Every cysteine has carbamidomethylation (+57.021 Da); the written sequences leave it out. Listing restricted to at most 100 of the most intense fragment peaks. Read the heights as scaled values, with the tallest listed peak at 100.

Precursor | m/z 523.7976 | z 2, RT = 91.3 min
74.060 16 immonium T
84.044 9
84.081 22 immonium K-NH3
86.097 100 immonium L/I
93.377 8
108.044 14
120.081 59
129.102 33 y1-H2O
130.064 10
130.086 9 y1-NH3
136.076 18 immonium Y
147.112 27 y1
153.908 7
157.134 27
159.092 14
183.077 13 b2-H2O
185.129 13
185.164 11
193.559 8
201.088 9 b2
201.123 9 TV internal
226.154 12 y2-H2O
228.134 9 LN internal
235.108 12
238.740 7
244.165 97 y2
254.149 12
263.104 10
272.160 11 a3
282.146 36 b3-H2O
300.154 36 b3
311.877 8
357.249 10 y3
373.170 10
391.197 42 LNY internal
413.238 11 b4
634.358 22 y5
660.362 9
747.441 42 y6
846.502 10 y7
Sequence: (fo)-ATVLNYLPK
P(correct): 0.75
Competing matches: AT(fo)VLNYLPK (prob. 0.10)
The peaks do not settle the modification site.

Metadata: Derived from Homo sapiens. Sample conditions: material: wound fluid; clinical group: fingertip amputation wound; treatment: silicone finger cap. Digestion protease: trypsin. Tandem mass spectra were obtained on Q Exactive HF.